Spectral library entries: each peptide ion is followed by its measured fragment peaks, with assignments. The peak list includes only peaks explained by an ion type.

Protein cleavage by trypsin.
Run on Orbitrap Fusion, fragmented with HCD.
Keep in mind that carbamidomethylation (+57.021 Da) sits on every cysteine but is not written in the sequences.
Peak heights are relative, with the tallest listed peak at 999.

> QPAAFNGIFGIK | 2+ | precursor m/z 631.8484
120.080	959 <immonium F>
129.102	303 <y1-H2O+>
130.086	204 <y1-NH3+>
147.112	420 <y1+>
208.107	212 <b2-H2O+>
209.092	174 <b2-NH3+>
260.197	146 <y2+>
317.218	272 <y3+>
351.166	409 <b4-NH3+>
464.287	204 <y4+>
622.842	999 <parent-H2O++>
634.391	214 <y6+>
748.434	385 <y7+>
781.400	95 <b8-H2O+>
895.501	472 <y8+>
966.537	144 <y9+>
985.480	128 <b10-H2O+>
1037.579	199 <y10+>
1098.572	95 <b11-H2O+>
Reliability: very high

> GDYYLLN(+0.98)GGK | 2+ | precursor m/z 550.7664
129.102	365 <y1-H2O+>
130.086	163 <y1-NH3+>
136.076	999 <immonium Y>
147.113	314 <y1+>
186.123	97 <y2-H2O+>
187.107	154 <y2-NH3+>
261.156	109 <y3+>
336.119	79 <b3+>
376.183	200 <y4+>
489.268	156 <y5+>
602.353	190 <y6+>
765.417	139 <y7+>
Reliability: very high